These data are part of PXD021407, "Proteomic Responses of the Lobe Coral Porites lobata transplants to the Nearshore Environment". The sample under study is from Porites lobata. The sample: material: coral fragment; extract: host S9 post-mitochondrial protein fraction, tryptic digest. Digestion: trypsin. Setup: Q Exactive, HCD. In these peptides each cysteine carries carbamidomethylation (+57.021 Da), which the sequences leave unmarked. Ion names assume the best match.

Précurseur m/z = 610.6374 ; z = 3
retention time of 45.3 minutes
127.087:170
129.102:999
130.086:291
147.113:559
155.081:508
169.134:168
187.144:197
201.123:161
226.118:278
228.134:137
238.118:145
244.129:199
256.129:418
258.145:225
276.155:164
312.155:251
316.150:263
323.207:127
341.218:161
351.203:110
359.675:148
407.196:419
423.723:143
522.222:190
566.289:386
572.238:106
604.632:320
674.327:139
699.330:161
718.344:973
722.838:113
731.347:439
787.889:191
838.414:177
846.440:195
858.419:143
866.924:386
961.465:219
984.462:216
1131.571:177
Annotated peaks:
127.087  a2
129.102  y1-H2O
130.086  y1-NH3
147.113  y1
155.081  b2
228.134  a3
238.118  b3-H2O
244.129  int. DK
256.129  b3
258.145  y2-H2O
276.155  y2
312.155  int. PVD
351.203  b4-H2O
359.675  y6²⁺
407.196  y3
423.723  y7²⁺
522.222  y4
566.289  y10²⁺
572.238  int. PVDME
604.632  precursor-H2O³⁺
674.327  y12²⁺
699.330  b7
718.344  y6
722.838  y13-NH3²⁺
731.347  y13²⁺
787.889  y14²⁺
838.414  y15²⁺
846.440  y7
858.419  y16-NH3²⁺
866.924  y16²⁺
961.465  y8
984.462  b10
1131.571  y10
Shortlist:
1. PGTINTDGLDKPVDMEK, probability 0.99
Modified residues: none
Elemental formula: C77H128N20O29S
Matched intensity: 87%
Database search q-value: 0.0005
Protein: phosphoenolpyruvate carboxykinase (GTP) (PLOB_00004381, A0ABN8QBF0)
Location: 564-580
Protein's organism: Porites lobata
Observed mass: 1828.890 Da